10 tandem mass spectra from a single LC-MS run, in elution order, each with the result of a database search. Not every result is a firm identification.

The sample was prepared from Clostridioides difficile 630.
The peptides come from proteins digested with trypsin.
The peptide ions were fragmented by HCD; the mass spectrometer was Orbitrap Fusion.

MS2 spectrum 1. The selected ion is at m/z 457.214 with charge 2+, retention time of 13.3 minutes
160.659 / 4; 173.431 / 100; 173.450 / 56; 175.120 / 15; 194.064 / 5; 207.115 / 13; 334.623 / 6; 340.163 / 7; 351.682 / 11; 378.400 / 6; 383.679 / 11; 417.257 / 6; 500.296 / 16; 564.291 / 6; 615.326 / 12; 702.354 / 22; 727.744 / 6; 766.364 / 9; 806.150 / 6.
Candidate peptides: {"FSDM(ox)NKR": "98%"}
PTMs: oxidation on M4; Formula: C37H60N12O13S; Calculated monoisotopic mass: 912.4124 Da; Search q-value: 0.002; Precursor neutral mass: 912.413 Da; Order not shown by the fragments: N5-K6
Annotated peaks: 175.120 y_1; 207.115 a_2; 340.163 y_5++; 351.682 y_6-CH4SO++; 383.679 y_6++; 417.257 y_3; 500.296 y_4-CH4SO; 564.291 y_4; 702.354 y_6-CH4SO

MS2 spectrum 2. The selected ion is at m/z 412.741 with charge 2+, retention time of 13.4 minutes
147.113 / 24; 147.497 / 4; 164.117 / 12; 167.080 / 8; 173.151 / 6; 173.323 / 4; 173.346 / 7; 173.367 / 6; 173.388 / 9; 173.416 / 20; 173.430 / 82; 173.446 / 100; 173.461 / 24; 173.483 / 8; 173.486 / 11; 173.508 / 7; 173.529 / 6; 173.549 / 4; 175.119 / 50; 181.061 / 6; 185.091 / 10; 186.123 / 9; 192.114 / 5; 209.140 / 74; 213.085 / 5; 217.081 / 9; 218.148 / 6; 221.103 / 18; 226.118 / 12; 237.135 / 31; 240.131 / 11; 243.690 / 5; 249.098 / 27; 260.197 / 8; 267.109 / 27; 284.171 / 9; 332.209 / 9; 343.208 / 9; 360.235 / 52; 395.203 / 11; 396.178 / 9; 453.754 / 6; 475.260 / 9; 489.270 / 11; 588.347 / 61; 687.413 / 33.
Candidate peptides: {"HVLDGKR": "90%"}
PTMs: none; Formula: C35H61N13O10; Calculated monoisotopic mass: 823.4664 Da; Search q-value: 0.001; Precursor neutral mass: 823.467 Da; Order not shown by the fragments: G5-K6
Annotated peaks: 175.119 y_1; 209.140 a_2; 237.135 b_2; 332.209 b_3-H2O; 343.208 y_3-NH3; 360.235 y_3; 475.260 y_4; 588.347 y_5; 687.413 y_6

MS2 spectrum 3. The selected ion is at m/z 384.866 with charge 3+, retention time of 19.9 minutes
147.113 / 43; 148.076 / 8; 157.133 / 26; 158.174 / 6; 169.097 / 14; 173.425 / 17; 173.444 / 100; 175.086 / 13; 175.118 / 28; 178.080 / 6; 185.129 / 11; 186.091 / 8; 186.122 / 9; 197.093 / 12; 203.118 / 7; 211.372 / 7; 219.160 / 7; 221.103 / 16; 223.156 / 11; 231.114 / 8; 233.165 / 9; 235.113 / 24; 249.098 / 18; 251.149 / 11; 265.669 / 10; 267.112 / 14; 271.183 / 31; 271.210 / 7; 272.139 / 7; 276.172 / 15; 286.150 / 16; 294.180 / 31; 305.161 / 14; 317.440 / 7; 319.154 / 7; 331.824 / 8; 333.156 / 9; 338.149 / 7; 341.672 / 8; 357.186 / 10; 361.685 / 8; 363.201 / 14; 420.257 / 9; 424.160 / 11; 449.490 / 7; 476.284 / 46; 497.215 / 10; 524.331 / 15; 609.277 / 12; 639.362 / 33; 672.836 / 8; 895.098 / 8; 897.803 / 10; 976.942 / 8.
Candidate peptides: none found
Precursor neutral mass: 1151.576 Da

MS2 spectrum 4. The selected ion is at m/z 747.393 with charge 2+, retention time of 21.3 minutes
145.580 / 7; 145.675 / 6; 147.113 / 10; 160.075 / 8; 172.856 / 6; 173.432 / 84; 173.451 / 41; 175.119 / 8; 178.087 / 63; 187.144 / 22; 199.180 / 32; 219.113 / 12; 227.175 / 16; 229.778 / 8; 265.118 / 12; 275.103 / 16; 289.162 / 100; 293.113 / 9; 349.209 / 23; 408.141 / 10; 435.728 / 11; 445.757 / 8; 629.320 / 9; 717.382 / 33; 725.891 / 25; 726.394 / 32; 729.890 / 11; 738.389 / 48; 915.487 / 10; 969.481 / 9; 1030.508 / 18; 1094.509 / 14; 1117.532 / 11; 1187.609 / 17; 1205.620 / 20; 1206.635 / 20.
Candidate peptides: unassigned
Precursor neutral mass: 1492.771 Da

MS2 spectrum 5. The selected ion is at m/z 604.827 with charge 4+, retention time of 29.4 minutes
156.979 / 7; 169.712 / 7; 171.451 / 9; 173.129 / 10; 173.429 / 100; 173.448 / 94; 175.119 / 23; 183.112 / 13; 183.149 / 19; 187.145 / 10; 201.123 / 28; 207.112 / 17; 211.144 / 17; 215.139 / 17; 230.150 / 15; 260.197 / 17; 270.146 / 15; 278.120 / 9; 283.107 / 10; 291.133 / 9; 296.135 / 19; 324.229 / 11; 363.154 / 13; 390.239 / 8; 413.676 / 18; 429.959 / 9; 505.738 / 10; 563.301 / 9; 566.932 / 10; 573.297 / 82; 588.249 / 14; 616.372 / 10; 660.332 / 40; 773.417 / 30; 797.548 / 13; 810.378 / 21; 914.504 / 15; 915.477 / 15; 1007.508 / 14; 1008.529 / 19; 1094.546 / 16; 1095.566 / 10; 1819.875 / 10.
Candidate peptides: {"SAHYEHTIAITEHEPLILTKL": "90%"}
PTMs: none; Formula: C110H174N28O33; Calculated monoisotopic mass: 2415.2798 Da; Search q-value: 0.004; Precursor neutral mass: 2415.279 Da; Order not shown by the fragments: S1-H3, Y4-H6, I8-A9, I10-E14, P15-T19, K20-L21
Annotated peaks: 260.197 y_2; 296.135 b_3; 363.154 b_6++; 413.676 b_7++; 505.738 b_9++; 797.548 y_7; 810.378 b_14++

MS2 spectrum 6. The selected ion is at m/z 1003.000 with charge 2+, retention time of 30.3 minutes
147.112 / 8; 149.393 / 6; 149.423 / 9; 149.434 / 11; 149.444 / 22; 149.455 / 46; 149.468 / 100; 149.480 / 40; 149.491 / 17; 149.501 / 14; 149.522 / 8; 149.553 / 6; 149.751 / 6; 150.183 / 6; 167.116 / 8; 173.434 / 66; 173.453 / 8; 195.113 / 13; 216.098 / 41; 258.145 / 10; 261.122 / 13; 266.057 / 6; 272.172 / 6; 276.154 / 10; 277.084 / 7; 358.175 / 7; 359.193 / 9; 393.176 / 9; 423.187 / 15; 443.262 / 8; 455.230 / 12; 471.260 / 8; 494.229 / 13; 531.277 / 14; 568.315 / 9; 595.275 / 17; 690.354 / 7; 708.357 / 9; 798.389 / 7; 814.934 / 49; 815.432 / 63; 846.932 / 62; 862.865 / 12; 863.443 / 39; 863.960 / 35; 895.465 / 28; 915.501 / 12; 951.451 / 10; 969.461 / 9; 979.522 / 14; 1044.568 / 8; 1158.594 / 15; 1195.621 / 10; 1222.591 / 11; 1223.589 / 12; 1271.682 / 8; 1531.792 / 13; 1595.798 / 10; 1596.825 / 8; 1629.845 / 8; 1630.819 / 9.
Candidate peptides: {"TNPPPYLNEGTLLTAM(ox)EK": "99%"}
PTMs: oxidation on M16; Formula: C88H141N21O30S; Calculated monoisotopic mass: 2003.9874 Da; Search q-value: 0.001; Precursor neutral mass: 2003.985 Da; Order not shown by the fragments: T1-N2, P5-L7, N8-E9, G10-L12
Annotated peaks: 147.112 y_1; 216.098 b_2; 258.145 y_2-H2O; 276.154 y_2; 358.175 internal-PPY; 359.193 y_3-CH4SO; 393.176 b_4-NH3; 423.187 y_3; 455.230 internal-PPPY; 471.260 internal-PPYL; 494.229 y_4; 531.277 y_5-CH4SO; 568.315 internal-PPPYL; 595.275 y_5; 690.354 y_6-H2O; 708.357 y_6; 798.389 y_14++; 814.934 y_15-CH4SO++; 815.432 y_15-CH4SO++ isotope; 846.932 y_15++; 895.465 y_16++; 979.522 y_9; 1158.594 y_11-CH4SO; 1222.591 y_11; 1223.589 y_11 isotope; 1271.682 y_12-CH4SO; 1531.792 y_14-CH4SO; 1595.798 y_14

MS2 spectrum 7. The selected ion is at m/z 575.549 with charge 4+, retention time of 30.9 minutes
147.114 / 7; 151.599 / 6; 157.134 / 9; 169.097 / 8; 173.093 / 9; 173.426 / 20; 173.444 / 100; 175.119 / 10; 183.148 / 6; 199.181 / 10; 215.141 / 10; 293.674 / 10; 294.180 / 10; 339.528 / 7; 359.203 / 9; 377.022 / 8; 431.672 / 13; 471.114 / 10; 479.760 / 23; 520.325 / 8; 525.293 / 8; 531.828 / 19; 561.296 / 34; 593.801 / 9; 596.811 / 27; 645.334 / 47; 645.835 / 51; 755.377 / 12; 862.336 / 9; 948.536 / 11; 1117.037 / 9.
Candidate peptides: no confident match
Precursor neutral mass: 2298.167 Da

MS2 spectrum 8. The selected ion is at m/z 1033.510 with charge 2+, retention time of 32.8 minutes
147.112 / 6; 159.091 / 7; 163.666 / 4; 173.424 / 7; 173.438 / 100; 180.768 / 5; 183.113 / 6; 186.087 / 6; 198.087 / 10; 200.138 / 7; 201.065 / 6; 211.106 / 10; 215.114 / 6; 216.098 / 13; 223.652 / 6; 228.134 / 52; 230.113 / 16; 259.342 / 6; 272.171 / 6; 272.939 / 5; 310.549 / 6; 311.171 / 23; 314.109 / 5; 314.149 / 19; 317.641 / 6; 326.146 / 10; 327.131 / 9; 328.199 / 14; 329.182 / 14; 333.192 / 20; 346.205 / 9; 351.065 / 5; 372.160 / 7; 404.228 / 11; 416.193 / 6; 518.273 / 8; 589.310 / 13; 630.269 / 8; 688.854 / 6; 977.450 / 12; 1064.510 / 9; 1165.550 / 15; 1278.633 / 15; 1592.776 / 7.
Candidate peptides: unassigned
Precursor neutral mass: 2065.005 Da

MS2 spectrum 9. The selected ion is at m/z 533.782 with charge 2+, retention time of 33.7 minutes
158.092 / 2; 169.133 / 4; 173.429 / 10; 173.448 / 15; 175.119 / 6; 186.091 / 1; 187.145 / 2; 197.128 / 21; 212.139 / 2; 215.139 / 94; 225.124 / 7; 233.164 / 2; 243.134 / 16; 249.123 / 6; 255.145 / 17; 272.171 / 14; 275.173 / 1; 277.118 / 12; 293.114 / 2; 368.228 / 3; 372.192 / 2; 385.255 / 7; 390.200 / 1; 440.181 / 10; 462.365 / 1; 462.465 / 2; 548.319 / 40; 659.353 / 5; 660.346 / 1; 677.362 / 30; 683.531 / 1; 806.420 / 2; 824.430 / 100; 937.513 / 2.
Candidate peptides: unassigned
Precursor neutral mass: 1065.549 Da

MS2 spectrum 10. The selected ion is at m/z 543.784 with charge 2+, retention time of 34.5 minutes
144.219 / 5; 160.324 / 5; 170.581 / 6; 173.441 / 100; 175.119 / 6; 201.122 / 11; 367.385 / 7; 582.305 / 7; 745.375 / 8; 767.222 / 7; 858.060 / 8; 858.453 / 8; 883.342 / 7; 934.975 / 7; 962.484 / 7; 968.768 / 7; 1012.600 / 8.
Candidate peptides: {"DLLYYFPR": "90%"}
PTMs: none; Formula: C54H75N11O13; Calculated monoisotopic mass: 1085.5546 Da; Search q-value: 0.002; Precursor neutral mass: 1085.553 Da; Order not shown by the fragments: D1-L2, Y5-P7
Annotated peaks: 175.119 y_1; 201.122 a_2; 582.305 y_4; 745.375 y_5; 858.453 y_6